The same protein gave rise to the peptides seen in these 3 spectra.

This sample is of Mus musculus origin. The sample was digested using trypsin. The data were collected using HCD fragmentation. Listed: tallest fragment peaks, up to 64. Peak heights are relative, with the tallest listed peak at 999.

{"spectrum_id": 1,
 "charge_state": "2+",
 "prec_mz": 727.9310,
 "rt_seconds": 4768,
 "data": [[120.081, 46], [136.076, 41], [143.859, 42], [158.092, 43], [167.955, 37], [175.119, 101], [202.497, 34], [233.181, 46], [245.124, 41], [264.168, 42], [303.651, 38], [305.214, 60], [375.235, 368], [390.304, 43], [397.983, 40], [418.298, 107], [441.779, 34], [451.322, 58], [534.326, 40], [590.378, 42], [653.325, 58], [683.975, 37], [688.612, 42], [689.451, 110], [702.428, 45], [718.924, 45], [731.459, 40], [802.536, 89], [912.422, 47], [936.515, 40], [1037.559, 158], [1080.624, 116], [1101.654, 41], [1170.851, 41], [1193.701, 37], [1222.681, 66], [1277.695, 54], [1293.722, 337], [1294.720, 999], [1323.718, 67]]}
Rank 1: [+304.2071]-LTAVLYDLSR - very high, 99%
Peaks accounted for: 175.119: y1, 375.235: y3, 653.325: y5, 936.515: y8, 1037.559: y9, 418.298: b1, 590.378: b3, 689.451: b4, 802.536: b5, 1080.624: b7, 1193.701: b8, 158.092: y1-NH3, 245.124: y2-NH3, 390.304: a1, 718.924: parent-H2O++, 136.076: immonium Y, 305.214: intact tag

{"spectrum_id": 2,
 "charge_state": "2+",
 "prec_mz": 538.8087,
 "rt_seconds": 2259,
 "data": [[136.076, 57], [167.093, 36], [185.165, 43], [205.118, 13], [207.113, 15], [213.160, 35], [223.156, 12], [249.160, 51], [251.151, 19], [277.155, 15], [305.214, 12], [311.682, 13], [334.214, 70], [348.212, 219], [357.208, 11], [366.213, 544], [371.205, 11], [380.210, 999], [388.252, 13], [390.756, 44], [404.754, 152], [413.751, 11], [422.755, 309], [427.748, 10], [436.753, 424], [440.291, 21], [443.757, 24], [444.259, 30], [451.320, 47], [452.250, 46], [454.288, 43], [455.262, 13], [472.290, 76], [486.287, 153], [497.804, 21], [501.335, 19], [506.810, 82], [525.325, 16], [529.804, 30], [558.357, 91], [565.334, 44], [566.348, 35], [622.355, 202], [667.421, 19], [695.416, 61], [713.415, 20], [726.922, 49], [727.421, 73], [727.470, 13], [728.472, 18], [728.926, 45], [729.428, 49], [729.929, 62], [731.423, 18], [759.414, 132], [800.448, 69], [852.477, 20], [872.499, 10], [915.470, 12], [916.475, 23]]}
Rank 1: [+304.2071]-M[+15.9949]LGHLVS - very high, 98%
Peaks accounted for: 205.118: y2, 455.262: y4, 452.250: b1, 565.334: b2, 622.355: b3, 759.414: b4, 380.210: b4++, 872.499: b5, 436.753: b5++, 486.287: b6++, 501.335: b2-CH4SO, 558.357: b3-CH4SO, 695.416: b4-CH4SO, 371.205: b4-H2O++, 427.748: b5-H2O++, 731.423: a4, 506.810: parent-CH4SO++, 529.804: parent-H2O++, 185.165: LV-CO internal, 213.160: LV internal, 223.156: HL-CO internal, 251.151: HL internal, 305.214: intact tag

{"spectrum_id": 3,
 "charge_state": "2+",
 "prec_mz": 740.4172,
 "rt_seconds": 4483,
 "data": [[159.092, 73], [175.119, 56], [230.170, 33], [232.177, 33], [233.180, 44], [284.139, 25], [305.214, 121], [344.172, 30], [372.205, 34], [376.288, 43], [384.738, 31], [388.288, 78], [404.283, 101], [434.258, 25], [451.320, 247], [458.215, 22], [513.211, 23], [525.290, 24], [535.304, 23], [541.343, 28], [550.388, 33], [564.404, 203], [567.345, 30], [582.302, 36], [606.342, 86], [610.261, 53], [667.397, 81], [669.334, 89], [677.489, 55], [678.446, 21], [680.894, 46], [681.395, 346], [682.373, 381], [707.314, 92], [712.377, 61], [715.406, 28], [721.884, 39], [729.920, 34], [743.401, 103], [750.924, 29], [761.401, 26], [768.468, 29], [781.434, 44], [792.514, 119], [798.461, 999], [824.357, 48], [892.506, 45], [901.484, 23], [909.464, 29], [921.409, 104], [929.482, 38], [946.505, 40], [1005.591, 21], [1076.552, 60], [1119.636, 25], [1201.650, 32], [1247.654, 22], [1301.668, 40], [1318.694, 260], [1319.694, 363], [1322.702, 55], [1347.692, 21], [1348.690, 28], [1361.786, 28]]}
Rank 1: [+304.2071]-VYDPLLNWR - very high, 99%
Peaks accounted for: 175.119: y1, 798.461: y6, 1076.552: y8, 404.283: b1, 567.345: b2, 682.373: b3, 892.506: b5, 1005.591: b6, 1119.636: b7, 344.172: y2-NH3, 458.215: y3-NH3, 781.434: y6-NH3, 376.288: a1, 159.092: immonium W, 305.214: intact tag

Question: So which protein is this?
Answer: Serine/threonine-protein kinase mTOR (Mtor, Q9JLN9).